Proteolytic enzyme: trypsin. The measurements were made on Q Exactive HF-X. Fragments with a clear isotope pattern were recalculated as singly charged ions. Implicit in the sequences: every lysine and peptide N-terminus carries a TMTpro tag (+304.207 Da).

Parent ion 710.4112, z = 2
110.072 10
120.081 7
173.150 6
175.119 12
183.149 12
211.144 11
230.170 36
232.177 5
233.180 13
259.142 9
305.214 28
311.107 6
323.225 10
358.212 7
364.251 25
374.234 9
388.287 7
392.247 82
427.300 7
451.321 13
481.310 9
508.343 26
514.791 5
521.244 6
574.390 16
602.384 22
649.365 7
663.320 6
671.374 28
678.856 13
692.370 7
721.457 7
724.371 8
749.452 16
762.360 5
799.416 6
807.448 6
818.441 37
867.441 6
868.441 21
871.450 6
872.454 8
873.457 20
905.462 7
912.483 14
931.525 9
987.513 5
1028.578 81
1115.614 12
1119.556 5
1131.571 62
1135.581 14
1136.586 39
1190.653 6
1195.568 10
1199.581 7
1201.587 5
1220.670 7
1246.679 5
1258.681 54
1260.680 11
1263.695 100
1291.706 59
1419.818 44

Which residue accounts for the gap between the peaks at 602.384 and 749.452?
Subtraction gives 147.068, which matches the residue mass of phenylalanine (F) (147.068).

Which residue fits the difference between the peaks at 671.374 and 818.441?
A difference of 147.067 is observed; it matches phenylalanine (F), residue mass 147.068.

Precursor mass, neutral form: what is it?
Using (m/z − 1.00728) × 2, the mass is 1418.808 Da.

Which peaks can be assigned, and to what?
y1+: 451.32
y2+: 508.34
y3+: 671.37
y4+: 818.44
y5+: 931.53
y6+: 1028.58
y6++: 514.79
b1+: 392.25
b3+: 602.38
b4+: 749.45
b5+: 912.48
a1+: 364.25
a3+: 574.39
a4+: 721.46
precursor+: 1419.82
internal PLF: 358.21
internal PLFM[Dioxidation]: 521.24
imm(F): 120.08
whole tag: 305.21

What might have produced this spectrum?
SPLFM[Dioxidation]GK
Certainty: 0.90

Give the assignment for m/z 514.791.
The m/z 514.791 peak is y6++, meaning the last 6 residues (PLFMGK), charge 2+.